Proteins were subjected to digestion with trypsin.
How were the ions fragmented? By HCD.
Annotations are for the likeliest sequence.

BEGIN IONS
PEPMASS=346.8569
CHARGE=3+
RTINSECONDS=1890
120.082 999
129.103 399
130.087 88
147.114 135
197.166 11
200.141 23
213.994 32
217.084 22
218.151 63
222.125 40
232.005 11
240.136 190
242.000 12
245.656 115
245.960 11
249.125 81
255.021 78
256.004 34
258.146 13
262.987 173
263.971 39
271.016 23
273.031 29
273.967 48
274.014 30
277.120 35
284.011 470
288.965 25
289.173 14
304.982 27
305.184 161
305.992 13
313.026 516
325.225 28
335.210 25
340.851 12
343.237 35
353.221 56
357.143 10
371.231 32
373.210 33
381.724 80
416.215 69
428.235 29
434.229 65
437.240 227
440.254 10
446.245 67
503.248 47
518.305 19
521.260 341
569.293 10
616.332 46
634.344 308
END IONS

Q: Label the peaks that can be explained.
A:
y1	147.114
y2	218.151
y3	305.184
y4	434.229
y5	521.260
y6	634.344
y7²⁺	381.724
y8²⁺	446.245
b2	277.120
b4	518.305
y1-H2O	129.103
y1-NH3	130.087
y2-H2O	200.141
y4-H2O	416.215
y5-H2O	503.248
y6-H2O	616.332
y7-NH3²⁺	373.210
y8-H2O²⁺	437.240
a2	249.125
prec-H2O³⁺	340.851
SE internal	217.084
EK-H2O internal	240.136
EK internal	258.146
EKI-H2O internal	353.221
EKI internal	371.231
immonium F	120.082

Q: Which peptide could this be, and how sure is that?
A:
- FEKISESAK	almost certain

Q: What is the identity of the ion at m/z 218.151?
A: The signal at m/z 218.151 corresponds to y2, namely the last 2 residues (AK), charge 1+.

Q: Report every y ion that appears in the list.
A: y1, y2, y3, y4, y5, y6, y7 and y8.